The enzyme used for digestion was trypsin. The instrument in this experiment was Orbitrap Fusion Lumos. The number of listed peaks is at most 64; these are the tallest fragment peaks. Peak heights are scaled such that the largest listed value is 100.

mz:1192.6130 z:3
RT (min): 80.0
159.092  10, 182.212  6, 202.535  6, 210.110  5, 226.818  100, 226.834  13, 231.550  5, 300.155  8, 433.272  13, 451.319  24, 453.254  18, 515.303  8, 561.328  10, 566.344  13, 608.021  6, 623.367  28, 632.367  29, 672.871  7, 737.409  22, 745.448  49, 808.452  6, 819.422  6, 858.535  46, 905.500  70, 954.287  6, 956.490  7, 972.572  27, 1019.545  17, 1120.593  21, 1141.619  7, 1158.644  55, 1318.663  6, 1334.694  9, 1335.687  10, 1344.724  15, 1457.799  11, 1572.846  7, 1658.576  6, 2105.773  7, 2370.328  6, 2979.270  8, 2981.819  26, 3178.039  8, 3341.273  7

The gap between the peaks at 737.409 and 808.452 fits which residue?
Here the gap is 71.043, a match for alanine (A) with its residue mass of 71.037.

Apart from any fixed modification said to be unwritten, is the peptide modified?
Yes, the peptide carries a TMTpro tag on the N-terminus and a TMTpro tag on K28.

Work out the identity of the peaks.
[(451.319, "y1+ +K(+304.21)"), (566.344, "y2+ +D"), (623.367, "y3+ +G"), (737.409, "y4+ +N"), (808.452, "y5+ +A"), (905.500, "y6+ +P"), (453.254, "y6++"), (1019.545, "y7+ +N"), (1120.593, "y8+ +T"), (1334.694, "y10+ +DV"), (433.272, "b1+ +(+304.21)-Q"), (561.328, "b2+ +Q"), (632.367, "b3+ +A"), (745.448, "b4+ +L"), (858.535, "b5+ +I"), (972.572, "b6+ +N"), (1158.644, "b8+ +GE"), (1344.724, "b9+ +W"), (1457.799, "b10+ +L"), (1572.846, "b11+ +D"), (1141.619, "b8-NH3+"), (300.155, "internal LDA"), (159.092, "imm. W"), (1335.687, "y10+ isotope")]

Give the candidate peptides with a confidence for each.
- (+304.21)-QQALINGEWLDANNGEAIDVTNPANGDK(+304.21) (near certain, 99%)

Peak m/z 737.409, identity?
m/z 737.409 corresponds to y4+, i.e. the last 4 residues (NGDK), charge 1+.

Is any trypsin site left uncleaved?
None present.